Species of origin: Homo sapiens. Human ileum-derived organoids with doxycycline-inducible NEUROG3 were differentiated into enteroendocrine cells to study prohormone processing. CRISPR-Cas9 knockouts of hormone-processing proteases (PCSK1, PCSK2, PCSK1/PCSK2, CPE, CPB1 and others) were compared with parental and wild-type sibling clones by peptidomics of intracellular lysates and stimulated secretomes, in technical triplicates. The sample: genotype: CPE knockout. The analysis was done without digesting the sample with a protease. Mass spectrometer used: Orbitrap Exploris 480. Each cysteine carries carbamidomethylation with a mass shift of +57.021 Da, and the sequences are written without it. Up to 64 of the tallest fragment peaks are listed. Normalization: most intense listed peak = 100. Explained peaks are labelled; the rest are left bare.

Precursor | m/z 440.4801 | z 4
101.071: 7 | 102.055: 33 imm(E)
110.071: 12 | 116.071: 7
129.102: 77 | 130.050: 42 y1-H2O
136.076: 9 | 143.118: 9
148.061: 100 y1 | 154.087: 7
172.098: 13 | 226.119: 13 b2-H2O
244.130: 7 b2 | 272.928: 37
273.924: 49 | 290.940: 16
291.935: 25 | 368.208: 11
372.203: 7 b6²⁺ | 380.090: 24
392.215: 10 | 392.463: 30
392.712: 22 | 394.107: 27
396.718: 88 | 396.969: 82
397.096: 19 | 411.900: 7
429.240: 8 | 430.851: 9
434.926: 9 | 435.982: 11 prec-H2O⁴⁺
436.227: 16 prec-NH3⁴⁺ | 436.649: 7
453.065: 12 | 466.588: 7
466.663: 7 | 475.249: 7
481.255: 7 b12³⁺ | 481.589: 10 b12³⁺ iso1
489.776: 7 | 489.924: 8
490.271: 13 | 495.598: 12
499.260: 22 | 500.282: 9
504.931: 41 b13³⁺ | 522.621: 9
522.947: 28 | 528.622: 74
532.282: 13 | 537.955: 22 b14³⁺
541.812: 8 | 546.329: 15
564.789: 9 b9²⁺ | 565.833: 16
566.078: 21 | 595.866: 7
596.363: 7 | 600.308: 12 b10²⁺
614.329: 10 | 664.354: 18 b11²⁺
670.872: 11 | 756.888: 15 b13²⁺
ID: DKLEKERNDAKNAVE
Confidence: very high, 98%
Mods: none
Elemental formula: C72H123N23O28
Calculated monoisotopic mass: 1757.8908 Da
Intensity explained: 28%
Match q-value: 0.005
Observed mass: 1757.891 Da
Residues the ladder does not order: D1-K2, L3-E6, R7-D9